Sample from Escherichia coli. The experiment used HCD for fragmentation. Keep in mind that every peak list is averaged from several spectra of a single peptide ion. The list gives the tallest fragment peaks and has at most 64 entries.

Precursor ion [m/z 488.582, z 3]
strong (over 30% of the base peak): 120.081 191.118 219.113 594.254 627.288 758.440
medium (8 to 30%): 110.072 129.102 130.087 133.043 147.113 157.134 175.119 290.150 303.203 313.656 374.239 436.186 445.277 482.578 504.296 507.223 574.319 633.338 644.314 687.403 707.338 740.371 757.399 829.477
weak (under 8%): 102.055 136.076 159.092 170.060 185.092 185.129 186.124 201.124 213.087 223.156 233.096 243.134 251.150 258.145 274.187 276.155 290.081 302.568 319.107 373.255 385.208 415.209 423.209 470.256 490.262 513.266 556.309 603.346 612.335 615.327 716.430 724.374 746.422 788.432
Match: QFRPDILSAC[+57.0215]EK
How sure: near certain
Runners-up: none
Calculated monoisotopic mass: 1462.7238 Da; Matched intensity: 42%; Backbone bonds with an ion: 7 of 11; Order not shown by the fragments: Q1-D5
Identified fragments: [(102.055, "imm(E)"), (120.081, "imm(F)"), (129.102, "y1-H2O"), (130.087, "y1-NH3"), (133.043, "imm(C(cam))"), (147.113, "y1"), (258.145, "y2-H2O"), (276.155, "y2"), (313.656, "b5-H2O(2+)"), (319.107, "internal-SAC[+57.0215]"), (415.209, "b3-NH3"), (436.186, "y3"), (470.256, "b8-H2O(2+)"), (482.578, "parent-H2O(3+)"), (507.223, "y4"), (594.254, "y5"), (627.288, "b5-NH3"), (644.314, "b5"), (707.338, "y6"), (740.371, "b6-NH3"), (757.399, "b6")]